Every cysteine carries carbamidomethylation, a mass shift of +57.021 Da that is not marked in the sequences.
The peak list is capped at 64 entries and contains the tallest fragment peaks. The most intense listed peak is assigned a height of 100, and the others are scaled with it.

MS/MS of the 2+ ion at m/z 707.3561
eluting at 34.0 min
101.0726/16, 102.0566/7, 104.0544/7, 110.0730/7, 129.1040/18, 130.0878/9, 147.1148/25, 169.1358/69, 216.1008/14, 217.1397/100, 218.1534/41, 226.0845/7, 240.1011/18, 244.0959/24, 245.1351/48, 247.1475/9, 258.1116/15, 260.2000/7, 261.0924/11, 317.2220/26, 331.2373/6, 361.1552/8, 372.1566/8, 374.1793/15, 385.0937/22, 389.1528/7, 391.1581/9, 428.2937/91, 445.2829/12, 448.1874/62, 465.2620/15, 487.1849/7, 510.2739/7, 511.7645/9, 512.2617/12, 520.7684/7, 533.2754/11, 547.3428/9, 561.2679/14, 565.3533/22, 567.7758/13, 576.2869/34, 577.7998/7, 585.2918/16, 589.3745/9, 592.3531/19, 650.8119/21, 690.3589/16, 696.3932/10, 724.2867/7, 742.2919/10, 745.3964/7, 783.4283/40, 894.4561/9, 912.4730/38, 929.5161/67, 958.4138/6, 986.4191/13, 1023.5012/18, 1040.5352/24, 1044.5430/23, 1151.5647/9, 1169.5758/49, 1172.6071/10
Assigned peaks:
147.1148,y1 +K
218.1534,y2 +A
331.2373,y3 +I
428.2937,y4 +P
565.3533,y5 +H
696.3932,y6 +M
783.4283,y7 +S
912.4730,y8 +E
1040.5352,y9 +Q
520.7684,y9(2+)
1169.5758,y10 +E
585.2918,y10(2+)
650.8119,y11(2+) +M
245.1351,b2 +LM
374.1793,b3 +E
986.4191,b8
129.1040,y1-18
130.0878,y1-17
894.4561,y8-18
1023.5012,y9-17
511.7645,y9-18(2+)
512.2617,y9-17(2+)
1151.5647,y10-18
576.2869,y10-18(2+)
217.1397,a2
240.1011,int. EQ-18
258.1116,int. EQ
261.0924,int. ME
389.1528,int. MEQ
101.0726,imm(Q)
102.0566,imm(E)
104.0544,imm(M)
110.0730,imm(H)
First choice: LMEQESMHPIAK
How sure: almost certain, 99%
Mods: none
Formula: C60H100N16O19S2
Theoretical neutral mass: 1412.6792 Da
Error: +13.0 ppm
Explained intensity: 59%
Bond coverage: 11 of 11
Stretches of unproven order: none
Another precursor seems to contribute: NEQDPNETTVLR [z=2] - b2 244.0959, b3 372.1566, b4 487.1849, y5 589.3745, y8 929.5161, y9 1044.5430, y10 1172.6071

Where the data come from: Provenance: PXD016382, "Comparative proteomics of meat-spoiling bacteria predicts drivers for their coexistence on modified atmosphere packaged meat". Sample conditions: material: bacterial cells; medium: meat simulation medium; time: exponential growth phase. Digestion enzyme: trypsin. How were the spectra acquired? On Q Exactive HF-X, using HCD.